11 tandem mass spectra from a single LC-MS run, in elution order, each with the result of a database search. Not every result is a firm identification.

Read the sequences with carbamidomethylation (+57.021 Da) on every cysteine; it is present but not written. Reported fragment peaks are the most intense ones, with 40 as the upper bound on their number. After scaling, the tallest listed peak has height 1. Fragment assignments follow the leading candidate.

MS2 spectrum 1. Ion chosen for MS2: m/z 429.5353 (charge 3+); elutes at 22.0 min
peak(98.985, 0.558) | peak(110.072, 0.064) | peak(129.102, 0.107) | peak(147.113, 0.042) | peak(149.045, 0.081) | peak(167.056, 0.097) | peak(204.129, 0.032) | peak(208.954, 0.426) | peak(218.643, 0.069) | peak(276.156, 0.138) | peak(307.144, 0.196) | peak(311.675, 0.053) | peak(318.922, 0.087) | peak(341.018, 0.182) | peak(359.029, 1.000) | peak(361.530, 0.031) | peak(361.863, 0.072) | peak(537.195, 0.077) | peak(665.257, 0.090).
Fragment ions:
147.113 y1
307.144 y2
537.195 y4
665.257 y6
204.129 b3^2+
276.156 b5^2+
311.675 b6^2+
129.102 y1-H2O
110.072 imm(H)
Hits: {"IRHGSAGADDCK": 0.99}

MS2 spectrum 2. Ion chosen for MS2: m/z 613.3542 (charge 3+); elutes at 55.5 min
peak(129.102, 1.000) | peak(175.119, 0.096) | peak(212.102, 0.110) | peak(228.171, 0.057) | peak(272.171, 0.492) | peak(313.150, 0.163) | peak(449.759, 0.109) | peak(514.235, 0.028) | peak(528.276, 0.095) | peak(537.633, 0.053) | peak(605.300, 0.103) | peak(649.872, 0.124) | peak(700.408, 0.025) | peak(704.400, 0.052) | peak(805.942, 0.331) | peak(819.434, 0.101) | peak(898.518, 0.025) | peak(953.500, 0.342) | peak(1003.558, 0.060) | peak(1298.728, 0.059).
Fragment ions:
175.119 y1
704.400 y6
819.434 y7
1003.558 y9
1298.728 y12
649.872 y12^2+
700.408 y13^2+
805.942 y15^2+
537.633 y15^3+
228.171 b2
313.150 internal PNT
Hits: {"VKPNTPVVAIDTDGKKR": 0.90}

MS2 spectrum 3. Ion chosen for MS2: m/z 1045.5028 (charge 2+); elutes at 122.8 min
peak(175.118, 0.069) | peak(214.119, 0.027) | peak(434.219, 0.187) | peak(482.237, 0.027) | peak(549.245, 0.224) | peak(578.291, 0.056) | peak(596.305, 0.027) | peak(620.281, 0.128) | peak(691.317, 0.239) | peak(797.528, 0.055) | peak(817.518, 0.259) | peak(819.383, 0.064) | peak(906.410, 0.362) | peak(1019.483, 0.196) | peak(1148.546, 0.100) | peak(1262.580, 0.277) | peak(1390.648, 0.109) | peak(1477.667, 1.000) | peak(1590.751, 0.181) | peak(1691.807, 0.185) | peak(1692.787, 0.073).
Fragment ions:
175.118 y1
434.219 y3
549.245 y4
620.281 y5
691.317 y6
819.383 y7
906.410 y8
1019.483 y9
1148.546 y10
1262.580 y11
1390.648 y12
1477.667 y13
1590.751 y14
1691.807 y15
214.119 b2
482.237 b5-H2O
596.305 b6-NH3
Hits: {"VNGQTISQNELSQAADMQR": 0.99}

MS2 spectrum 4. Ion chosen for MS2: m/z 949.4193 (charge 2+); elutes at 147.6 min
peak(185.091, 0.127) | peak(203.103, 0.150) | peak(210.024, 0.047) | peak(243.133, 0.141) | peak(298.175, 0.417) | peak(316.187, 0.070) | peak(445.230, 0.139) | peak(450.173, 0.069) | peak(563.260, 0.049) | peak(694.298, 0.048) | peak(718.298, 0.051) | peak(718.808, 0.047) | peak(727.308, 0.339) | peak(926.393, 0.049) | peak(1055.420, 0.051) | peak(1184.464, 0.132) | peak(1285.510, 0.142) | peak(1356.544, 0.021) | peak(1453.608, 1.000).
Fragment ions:
450.173 y3
563.260 y4
694.298 y5
926.393 y7
1055.420 y8
1184.464 y9
1285.510 y10
1356.544 y11
1453.608 y12
727.308 y12^2+
203.103 b2
316.187 b3
445.230 b4
718.298 y12-H2O^2+
718.808 y12-NH3^2+
185.091 b2-H2O
298.175 b3-H2O
243.133 internal LE
Hits: {"TTLEPATEETMMLCDR": 0.99}

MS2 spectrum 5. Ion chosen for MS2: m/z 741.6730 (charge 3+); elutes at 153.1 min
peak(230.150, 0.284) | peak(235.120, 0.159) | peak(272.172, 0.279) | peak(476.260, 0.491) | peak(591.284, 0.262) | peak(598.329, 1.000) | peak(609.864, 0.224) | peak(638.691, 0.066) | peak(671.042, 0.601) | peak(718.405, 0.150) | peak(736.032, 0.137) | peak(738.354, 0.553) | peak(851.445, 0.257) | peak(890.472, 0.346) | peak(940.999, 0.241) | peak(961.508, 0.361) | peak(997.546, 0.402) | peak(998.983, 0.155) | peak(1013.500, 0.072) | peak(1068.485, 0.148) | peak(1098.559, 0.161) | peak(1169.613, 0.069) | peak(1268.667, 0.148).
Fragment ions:
272.172 y2
476.260 y4
591.284 y5
738.354 y6
851.445 y7
1068.485 y9
598.329 b5
Hits: {"ERIAQPDCANGCLFDGFPR": 0.90}

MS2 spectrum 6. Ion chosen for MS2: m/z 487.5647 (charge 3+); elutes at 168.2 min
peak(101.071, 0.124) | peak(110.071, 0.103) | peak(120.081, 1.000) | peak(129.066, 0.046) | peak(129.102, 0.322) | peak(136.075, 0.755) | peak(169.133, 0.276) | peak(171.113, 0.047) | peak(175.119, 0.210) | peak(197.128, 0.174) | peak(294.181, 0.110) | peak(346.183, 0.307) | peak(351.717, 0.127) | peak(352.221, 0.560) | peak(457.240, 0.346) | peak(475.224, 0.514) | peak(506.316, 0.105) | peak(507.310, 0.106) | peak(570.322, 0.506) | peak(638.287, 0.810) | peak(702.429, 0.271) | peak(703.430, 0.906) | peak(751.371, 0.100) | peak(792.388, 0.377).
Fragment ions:
175.119 y1
346.183 y3
475.224 y4
638.287 y5
751.371 y6
129.066 b2
101.071 a2
120.081 imm(F)
136.075 imm(Y)
Hits: {"GAGTFEFLYENGR": 0.99}

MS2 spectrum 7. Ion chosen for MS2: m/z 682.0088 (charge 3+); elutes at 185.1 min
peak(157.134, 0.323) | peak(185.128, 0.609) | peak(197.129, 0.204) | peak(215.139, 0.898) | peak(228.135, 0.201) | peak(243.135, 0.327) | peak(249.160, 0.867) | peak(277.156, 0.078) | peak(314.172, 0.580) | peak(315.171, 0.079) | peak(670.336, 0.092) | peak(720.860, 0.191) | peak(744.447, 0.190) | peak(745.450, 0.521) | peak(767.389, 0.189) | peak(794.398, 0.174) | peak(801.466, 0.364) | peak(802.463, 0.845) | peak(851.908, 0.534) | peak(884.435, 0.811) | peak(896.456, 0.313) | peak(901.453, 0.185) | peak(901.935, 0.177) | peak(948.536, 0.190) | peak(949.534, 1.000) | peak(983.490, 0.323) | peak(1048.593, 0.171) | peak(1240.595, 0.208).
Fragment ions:
896.456 y7
983.490 y8
1240.595 y10
670.336 y11^2+
720.860 y12^2+
794.398 y13^2+
851.908 y14^2+
901.453 y15^2+
243.135 b2
215.139 a2
Hits: {"ELVDFTVQESPFDRFSK": 0.90}

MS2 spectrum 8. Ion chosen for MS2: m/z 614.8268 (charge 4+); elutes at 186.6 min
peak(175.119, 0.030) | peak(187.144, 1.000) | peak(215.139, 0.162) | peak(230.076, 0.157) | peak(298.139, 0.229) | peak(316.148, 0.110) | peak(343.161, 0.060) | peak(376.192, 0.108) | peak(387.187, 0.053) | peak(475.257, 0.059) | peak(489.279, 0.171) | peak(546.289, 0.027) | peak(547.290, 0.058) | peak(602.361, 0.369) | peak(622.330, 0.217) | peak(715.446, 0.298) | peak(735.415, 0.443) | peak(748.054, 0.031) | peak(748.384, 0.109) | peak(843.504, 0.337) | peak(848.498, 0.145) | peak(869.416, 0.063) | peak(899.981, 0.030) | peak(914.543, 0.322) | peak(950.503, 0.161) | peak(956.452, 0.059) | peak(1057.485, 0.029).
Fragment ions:
175.119 y1
622.330 y5
735.415 y6
848.498 y7
899.981 y16^2+
950.503 y17^2+
748.054 y20^3+
215.139 b2
187.144 a2
230.076 internal ND
343.161 internal LND
Hits: {"TLNDLTEEDKALAGHILFTAQR": 0.90}
Probably mixed in: DSIAQILINSR, charge 2, m/z 615.35; its peaks: b3 316.148, y3 376.192, b4 387.187, y4 489.279, y5 602.361, y6 715.446, y7 843.504, y8 914.543

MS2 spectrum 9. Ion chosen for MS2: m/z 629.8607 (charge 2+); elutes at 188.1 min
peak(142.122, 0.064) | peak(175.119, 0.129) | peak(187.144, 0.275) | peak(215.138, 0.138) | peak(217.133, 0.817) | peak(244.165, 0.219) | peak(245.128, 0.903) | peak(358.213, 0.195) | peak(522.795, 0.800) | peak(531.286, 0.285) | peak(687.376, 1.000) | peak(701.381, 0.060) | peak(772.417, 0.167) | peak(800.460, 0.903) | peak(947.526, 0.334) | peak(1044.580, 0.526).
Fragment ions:
175.119 y1
531.286 y4
687.376 y6
800.460 y7
947.526 y8
1044.580 y9
522.795 y9^2+
215.138 b2
187.144 a2
217.133 internal PF-CO
245.128 internal PF
358.213 internal PFL
Hits: {"LTPFLGVLQDR": 0.99}

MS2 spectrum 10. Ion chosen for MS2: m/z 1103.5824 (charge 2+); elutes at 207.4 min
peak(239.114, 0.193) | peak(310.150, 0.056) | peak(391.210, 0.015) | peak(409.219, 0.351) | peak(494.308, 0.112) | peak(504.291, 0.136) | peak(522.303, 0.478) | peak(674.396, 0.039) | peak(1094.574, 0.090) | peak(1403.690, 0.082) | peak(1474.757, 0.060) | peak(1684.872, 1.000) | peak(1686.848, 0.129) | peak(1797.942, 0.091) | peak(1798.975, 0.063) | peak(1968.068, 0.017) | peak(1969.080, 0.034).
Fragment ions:
674.396 y6
1403.690 y13
1684.872 y16
1797.942 y17
1968.068 y19
239.114 b2
310.150 b3
409.219 b4
522.303 b5
391.210 b4-H2O
504.291 b5-H2O
494.308 a5
1094.574 parent-H2O^2+
1969.080 y19 13C
Hits: {"HTAVIPIAGDQVTNDIAMALR": 0.90}

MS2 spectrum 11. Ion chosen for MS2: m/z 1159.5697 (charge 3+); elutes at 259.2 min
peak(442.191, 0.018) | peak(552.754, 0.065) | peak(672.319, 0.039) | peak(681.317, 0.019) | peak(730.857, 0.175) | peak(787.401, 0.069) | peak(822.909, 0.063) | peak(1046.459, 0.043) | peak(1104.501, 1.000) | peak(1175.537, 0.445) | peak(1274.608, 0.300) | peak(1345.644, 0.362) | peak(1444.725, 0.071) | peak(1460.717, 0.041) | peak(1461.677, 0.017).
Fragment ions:
1104.501 y9
552.754 y9^2+
1175.537 y10
1274.608 y11
1345.644 y12
1046.459 b10
1460.717 b14
Hits: {"MAQGMADDLLTTLVLATDATVAVAPAMNQAMWR": 0.60, "none of these": 0.40}

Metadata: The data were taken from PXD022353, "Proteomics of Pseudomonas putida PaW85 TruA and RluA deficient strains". Species sampled: Pseudomonas putida KT2440. Experimental condition: strain: PaW85 (KT2440 isogenic); material: whole cells; genotype: truA deletion; medium: M9 glucose + casamino acids; time: mid-log phase. The protein sample was treated with trypsin for digestion. Tandem mass spectra were obtained on LTQ Orbitrap XL.